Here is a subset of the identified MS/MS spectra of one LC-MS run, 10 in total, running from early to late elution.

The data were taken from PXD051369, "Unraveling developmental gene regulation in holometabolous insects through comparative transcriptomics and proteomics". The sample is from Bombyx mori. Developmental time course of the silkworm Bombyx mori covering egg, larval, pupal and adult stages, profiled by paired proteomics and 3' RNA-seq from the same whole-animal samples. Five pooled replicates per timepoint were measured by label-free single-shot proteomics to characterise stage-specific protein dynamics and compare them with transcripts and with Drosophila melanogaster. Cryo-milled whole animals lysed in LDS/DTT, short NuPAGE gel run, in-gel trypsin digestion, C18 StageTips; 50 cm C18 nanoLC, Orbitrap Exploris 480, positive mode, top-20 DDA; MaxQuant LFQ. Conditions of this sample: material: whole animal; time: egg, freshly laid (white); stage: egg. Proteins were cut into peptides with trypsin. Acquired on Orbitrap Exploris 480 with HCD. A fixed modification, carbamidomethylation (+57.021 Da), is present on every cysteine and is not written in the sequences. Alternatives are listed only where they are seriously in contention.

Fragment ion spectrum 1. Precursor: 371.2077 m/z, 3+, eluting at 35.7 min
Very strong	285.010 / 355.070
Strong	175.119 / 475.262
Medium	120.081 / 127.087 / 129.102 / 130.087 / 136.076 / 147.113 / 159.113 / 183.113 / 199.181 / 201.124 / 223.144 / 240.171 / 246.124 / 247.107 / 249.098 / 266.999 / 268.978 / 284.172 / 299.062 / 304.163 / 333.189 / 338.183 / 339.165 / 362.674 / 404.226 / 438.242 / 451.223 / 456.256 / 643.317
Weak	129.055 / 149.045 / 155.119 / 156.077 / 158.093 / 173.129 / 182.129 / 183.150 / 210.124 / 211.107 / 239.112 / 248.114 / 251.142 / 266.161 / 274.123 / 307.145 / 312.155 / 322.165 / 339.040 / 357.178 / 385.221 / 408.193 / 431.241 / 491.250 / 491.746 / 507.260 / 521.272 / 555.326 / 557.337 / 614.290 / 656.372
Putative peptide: QVEVTVATHK
Probability: 90%
Lower-ranked matches: nothing close
PTMs: none; Chemical formula: C48H82N14O16; Matched intensity: 12%; Cleavages seen: 6 of 9
Ions assigned: 129.10 [y1-H2O], 130.09 [y1-NH3], 147.11 [y1], 210.12 [b2-H2O], 211.11 [b2-NH3], 266.16 [y2-H2O], 284.17 [y2], 339.17 [b3-H2O], 357.18 [b3], 385.22 [y3], 456.26 [y4], 555.33 [y5]

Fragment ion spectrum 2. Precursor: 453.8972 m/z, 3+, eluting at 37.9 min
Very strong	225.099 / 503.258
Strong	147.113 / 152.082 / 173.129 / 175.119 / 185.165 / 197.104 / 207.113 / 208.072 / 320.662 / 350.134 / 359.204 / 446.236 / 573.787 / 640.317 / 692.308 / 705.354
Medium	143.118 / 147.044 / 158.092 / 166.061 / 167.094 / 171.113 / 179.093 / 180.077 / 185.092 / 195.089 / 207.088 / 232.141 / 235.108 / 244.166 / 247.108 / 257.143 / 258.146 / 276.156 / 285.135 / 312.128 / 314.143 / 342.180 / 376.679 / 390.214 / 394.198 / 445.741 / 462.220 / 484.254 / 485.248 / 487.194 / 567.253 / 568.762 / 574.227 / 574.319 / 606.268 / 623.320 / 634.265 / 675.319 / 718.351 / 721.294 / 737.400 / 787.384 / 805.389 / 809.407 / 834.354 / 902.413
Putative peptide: AVQNAAITEGEEK
Probability: 90%
Lower-ranked matches: nothing close
PTMs: none; Chemical formula: C56H94N16O23; Matched intensity: 12%; Cleavages seen: 7 of 12
Ions assigned: 143.12 [a2], 147.11 [y1], 171.11 [b2], 258.15 [y2-H2O], 276.16 [y2], 394.20 [y7-H2O^2], 462.22 [y4], 484.25 [b5], 692.31 [y6], 787.38 [y7-H2O], 805.39 [y7]
Apparently also in the isolation window: SHSFDFHGSPSR, charge 3, m/z 454.20; its peaks: 175.12 [y1], 225.10 [b2], 312.13 [b3], 359.20 [y3], 446.24 [y4], 503.26 [y5], 574.23 [b5], 640.32 [y6], 721.29 [b6], 902.41 [y8]

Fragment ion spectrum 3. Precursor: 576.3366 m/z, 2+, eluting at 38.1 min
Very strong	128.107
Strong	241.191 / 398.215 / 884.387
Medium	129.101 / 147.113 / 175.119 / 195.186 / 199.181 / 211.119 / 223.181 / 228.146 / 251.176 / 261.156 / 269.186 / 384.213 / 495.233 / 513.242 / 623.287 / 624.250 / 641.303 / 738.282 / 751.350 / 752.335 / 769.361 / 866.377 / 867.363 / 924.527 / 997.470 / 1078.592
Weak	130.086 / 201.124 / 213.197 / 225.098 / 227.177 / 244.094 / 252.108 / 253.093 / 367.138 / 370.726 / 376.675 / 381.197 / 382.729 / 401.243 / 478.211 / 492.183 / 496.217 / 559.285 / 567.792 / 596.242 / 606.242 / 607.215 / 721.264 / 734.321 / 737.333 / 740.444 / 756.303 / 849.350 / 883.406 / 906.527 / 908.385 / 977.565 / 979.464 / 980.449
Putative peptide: ARPSPALAAAAR
Probability: 90%
Lower-ranked matches: nothing close
PTMs: none; Chemical formula: C49H86N18O14; Matched intensity: 10%; Cleavages seen: 5 of 11
Ions assigned: 175.12 [y1], 211.12 [b2-NH3], 228.15 [b2], 370.73 [y8^2], 382.73 [b8^2], 740.44 [y8], 906.53 [b10], 924.53 [y10], 977.57 [b11]

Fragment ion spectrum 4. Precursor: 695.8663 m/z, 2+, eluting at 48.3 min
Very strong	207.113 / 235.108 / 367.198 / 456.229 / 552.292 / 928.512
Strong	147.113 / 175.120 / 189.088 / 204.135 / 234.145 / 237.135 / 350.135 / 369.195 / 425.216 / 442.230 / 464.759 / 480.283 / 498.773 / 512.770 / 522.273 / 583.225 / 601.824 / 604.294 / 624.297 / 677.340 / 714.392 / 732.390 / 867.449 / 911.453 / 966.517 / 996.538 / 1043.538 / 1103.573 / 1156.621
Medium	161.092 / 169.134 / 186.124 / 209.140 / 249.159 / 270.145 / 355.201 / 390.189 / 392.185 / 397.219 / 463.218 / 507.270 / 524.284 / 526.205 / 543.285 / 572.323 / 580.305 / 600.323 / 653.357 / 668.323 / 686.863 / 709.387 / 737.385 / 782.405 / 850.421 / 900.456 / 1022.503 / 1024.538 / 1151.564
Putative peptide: AYIDPVKAEQEK
Probability: 99%
Lower-ranked matches: nothing close
PTMs: none; Chemical formula: C62H99N15O21; Matched intensity: 32%; Cleavages seen: 6 of 11
Ions assigned: 147.11 [y1], 207.11 [a2], 235.11 [b2], 392.19 [int(YID)], 463.22 [b4], 464.76 [y8^2], 522.27 [y9^2], 604.29 [y5], 686.86 [parent-H2O^2], 732.39 [y6], 928.51 [y8], 1043.54 [y9], 1156.62 [y10]

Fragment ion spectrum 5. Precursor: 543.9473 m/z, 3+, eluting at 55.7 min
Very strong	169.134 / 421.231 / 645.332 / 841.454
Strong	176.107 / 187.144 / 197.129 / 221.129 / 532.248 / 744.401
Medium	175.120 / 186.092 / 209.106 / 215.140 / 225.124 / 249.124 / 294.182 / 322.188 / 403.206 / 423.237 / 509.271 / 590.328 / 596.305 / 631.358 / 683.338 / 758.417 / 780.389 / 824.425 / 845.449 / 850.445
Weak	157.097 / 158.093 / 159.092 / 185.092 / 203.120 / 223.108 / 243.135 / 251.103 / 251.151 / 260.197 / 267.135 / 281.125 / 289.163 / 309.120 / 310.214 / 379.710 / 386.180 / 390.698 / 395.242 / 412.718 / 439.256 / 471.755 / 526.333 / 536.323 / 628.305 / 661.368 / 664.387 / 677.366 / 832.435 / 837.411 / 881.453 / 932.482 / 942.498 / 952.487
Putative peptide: TLAHLQEGPSSGSAFK
Probability: 99%
Lower-ranked matches: nothing close
PTMs: none; Chemical formula: C71H112N20O24; Matched intensity: 16%; Cleavages seen: 9 of 15
Ions assigned: 187.14 [a2], 197.13 [b2-H2O], 215.14 [b2], 294.18 [y2], 390.70 [y8^2], 395.24 [a4], 423.24 [b4], 509.27 [y5], 536.32 [b5], 596.31 [y6], 683.34 [y7], 780.39 [y8], 832.44 [b8-H2O], 837.41 [y9], 850.45 [b8]

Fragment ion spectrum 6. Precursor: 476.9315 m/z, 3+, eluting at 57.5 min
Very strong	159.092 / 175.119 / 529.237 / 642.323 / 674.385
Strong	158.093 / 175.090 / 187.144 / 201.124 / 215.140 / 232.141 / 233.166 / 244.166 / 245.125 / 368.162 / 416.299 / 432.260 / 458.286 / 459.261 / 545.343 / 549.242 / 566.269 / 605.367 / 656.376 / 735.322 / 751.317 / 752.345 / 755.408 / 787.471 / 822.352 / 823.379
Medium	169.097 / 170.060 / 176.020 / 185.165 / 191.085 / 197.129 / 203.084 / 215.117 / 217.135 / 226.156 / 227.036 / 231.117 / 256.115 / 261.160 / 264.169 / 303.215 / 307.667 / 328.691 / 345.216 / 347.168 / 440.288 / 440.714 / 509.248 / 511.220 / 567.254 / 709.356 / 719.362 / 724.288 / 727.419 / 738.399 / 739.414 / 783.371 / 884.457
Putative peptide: ERQDLIEELKR
Probability: 99%
Lower-ranked matches: nothing close
PTMs: none; Chemical formula: C60H105N19O21; Matched intensity: 37%; Cleavages seen: 7 of 10
Ions assigned: 158.09 [y1-NH3], 175.12 [y1], 256.12 [b4-H2O^2], 264.17 [y4-H2O^2], 303.22 [y2], 328.69 [y5-H2O^2], 416.30 [y3], 529.24 [b4], 545.34 [y4], 642.32 [b5], 656.38 [y5-H2O], 674.39 [y5], 755.41 [b6], 787.47 [y6], 884.46 [b7]

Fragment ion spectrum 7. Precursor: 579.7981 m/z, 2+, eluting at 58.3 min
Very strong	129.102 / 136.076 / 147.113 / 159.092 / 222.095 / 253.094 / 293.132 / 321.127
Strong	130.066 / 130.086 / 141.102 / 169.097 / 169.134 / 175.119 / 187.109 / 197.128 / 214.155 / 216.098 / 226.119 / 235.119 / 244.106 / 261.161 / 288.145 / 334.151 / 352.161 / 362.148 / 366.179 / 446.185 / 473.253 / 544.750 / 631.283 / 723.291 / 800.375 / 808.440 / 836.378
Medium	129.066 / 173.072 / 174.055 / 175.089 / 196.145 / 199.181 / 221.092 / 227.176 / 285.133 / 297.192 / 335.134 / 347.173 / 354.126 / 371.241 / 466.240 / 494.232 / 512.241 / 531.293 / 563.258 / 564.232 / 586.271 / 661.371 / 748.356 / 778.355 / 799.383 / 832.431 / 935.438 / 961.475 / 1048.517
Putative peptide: DVHFSVNVNK
Probability: 90%
Lower-ranked matches: nothing close
PTMs: none; Chemical formula: C51H79N15O16; Matched intensity: 20%; Cleavages seen: 5 of 9
Ions assigned: 129.10 [y1-H2O], 130.09 [y1-NH3], 147.11 [y1], 187.11 [a2], 261.16 [y2], 334.15 [b3-H2O], 352.16 [b3], 586.27 [b5], 799.38 [b7]

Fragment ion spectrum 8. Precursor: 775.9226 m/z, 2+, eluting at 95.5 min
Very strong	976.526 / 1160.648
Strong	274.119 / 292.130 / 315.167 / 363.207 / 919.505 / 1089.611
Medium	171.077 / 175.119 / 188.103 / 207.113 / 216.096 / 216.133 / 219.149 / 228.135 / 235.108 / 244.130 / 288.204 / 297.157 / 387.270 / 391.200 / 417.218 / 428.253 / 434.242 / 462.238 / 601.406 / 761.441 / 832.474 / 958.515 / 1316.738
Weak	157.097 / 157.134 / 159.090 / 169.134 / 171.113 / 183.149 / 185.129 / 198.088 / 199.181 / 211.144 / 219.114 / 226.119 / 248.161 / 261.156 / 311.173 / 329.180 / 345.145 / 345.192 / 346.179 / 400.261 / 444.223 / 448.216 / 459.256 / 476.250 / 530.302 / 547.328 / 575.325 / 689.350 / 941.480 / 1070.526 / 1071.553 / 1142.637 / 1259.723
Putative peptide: FSGVALGSACTIVIR
Probability: 99%
Lower-ranked matches: nothing close
PTMs: only the fixed ones; Chemical formula: C68H115N19O20S; Matched intensity: 81%; Cleavages seen: 12 of 14
Ions assigned: 157.10 [int(GV)], 157.13 [int(AL-CO)], 171.11 [int(VA)], 175.12 [y1], 185.13 [int(AL)], 207.11 [a2], 226.12 [int(SGV-H2O)], 228.14 [int(GVA)], 235.11 [b2], 244.13 [int(SGV)], 274.12 [b3-H2O], 288.20 [y2], 292.13 [b3], 315.17 [int(SGVA)], 329.18 [int(ALGS)], 363.21 [a4], 387.27 [y3], 391.20 [b4], 434.24 [a5], 444.22 [b5-H2O], 462.24 [b5], 547.33 [a6], 575.33 [b6], 601.41 [y5], 761.44 [y6], 832.47 [y7], 919.51 [y8], 958.52 [y9-H2O], 976.53 [y9], 1089.61 [y10], 1142.64 [y11-H2O], 1160.65 [y11], 1259.72 [y12], 1316.74 [y13]

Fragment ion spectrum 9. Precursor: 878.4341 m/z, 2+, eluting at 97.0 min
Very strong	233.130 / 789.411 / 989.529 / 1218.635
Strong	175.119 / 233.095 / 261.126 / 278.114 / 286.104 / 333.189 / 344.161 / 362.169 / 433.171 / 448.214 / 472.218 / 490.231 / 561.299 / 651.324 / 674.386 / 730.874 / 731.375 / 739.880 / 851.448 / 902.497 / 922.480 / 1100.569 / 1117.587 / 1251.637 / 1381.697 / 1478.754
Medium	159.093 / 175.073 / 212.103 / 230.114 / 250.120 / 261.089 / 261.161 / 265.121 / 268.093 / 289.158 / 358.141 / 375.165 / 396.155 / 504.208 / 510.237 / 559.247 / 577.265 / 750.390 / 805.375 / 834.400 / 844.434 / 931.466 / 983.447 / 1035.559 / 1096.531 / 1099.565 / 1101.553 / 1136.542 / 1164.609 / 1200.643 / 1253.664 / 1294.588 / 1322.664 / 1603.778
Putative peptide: YNPYTQSIDILDSAR
Probability: 99%
Lower-ranked matches: nothing close
PTMs: none; Chemical formula: C77H118N20O27; Matched intensity: 71%; Cleavages seen: 12 of 14
Ions assigned: 175.12 [y1], 212.10 [int(NP)], 230.11 [int(TQ)], 233.13 [int(PY-CO)], 250.12 [a2], 261.09 [b2-NH3], 261.13 [int(PY)], 265.12 [int(YT)], 278.11 [b2], 333.19 [y3], 344.16 [int(PYT-H2O)], 358.14 [b3-NH3], 362.17 [int(PYT)], 375.17 [b3], 448.21 [y4], 490.23 [int(PYTQ)], 561.30 [y5], 577.27 [int(PYTQS)], 674.39 [y6], 730.87 [y13-H2O^2], 731.38 [y13-H2O^2 M+1], 739.88 [y13^2], 789.41 [y7], 902.50 [y8], 989.53 [y9], 1100.57 [y10-NH3], 1117.59 [y10], 1218.64 [y11], 1381.70 [y12], 1478.75 [y13]

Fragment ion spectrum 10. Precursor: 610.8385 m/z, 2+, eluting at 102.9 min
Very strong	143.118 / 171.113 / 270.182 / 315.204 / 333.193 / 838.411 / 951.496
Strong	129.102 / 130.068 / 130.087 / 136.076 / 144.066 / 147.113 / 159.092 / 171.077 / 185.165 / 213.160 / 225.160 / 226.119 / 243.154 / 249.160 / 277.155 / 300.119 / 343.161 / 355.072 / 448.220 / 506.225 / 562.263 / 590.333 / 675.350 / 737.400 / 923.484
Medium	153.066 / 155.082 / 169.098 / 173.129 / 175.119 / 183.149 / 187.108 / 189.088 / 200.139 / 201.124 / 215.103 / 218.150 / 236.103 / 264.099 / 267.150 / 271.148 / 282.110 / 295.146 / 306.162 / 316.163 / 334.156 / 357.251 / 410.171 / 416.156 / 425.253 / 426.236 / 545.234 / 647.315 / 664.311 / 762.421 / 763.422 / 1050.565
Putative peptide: GLVIYLNDWK
Probability: 99%
Lower-ranked matches: nothing close
PTMs: none; Chemical formula: C59H89N13O15; Matched intensity: 61%; Cleavages seen: 8 of 9
Ions assigned: 129.10 [y1-H2O], 130.09 [y1-NH3], 136.08 [imm(Y)], 143.12 [a2], 147.11 [y1], 159.09 [imm(W)], 171.11 [b2], 185.17 [int(LV-CO)], 213.16 [int(LV)], 249.16 [int(IY-CO)], 270.18 [b3], 277.16 [int(IY)], 316.16 [y2-NH3], 333.19 [y2], 343.16 [int(LND)], 416.16 [int(NDW)], 448.22 [y3], 506.23 [int(YLND)], 545.23 [y4-NH3], 562.26 [y4], 675.35 [y5], 838.41 [y6], 951.50 [y7], 1050.57 [y8]